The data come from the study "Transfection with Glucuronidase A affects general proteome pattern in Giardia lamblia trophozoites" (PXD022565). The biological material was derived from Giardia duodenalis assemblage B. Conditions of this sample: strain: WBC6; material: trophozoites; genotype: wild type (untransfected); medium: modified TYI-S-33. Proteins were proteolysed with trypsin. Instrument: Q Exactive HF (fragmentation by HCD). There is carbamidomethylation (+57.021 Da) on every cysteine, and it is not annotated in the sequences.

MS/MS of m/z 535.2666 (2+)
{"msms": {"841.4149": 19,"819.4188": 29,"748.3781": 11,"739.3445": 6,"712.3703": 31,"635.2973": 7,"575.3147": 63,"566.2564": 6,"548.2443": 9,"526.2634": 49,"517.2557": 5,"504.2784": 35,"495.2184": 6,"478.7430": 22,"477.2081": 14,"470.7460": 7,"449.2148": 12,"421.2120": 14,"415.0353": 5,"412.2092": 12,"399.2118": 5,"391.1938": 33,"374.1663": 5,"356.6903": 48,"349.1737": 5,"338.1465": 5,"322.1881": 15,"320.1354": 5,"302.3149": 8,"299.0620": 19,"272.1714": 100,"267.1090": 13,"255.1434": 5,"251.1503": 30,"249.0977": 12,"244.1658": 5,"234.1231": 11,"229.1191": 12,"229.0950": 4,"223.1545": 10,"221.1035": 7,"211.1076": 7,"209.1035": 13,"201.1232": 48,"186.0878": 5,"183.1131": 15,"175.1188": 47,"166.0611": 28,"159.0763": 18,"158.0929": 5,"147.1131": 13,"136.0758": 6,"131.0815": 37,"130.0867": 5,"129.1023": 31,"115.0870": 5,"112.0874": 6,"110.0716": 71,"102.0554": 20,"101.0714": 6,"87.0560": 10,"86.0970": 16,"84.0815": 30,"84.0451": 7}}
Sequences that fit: {"EVEHAISER": 0.99}
Elemental formula: C44H72N14O17 | Precursor neutral mass: 1068.519 Da | Order not fixed by the main ion series: S7-E8
Fragment matches: 84.0451 -> immonium E-H2O, 86.0970 -> immonium L/I, 102.0554 -> a1, 110.0716 -> immonium H, 112.0874 -> immonium R-NH3, 158.0929 -> y1-NH3, 175.1188 -> y1, 201.1232 -> a2, 209.1035 -> internal HA, 211.1076 -> b2-H2O, 229.1191 -> b2, 249.0977 -> internal EH-H2O, 267.1090 -> internal EH, 320.1354 -> internal EHA-H2O, 322.1881 -> internal HAI, 338.1465 -> internal EHA, 356.6903 -> y6(2+), 374.1663 -> y3-NH3, 391.1938 -> y3, 412.2092 -> y7-H2O(2+), 421.2120 -> y7(2+), 470.7460 -> y8(2+), 477.2081 -> b4-H2O, 495.2184 -> b4, 504.2784 -> y4, 526.2634 -> prec-H2O(2+), 548.2443 -> b5-H2O, 566.2564 -> b5, 575.3147 -> y5, 712.3703 -> y6, 841.4149 -> y7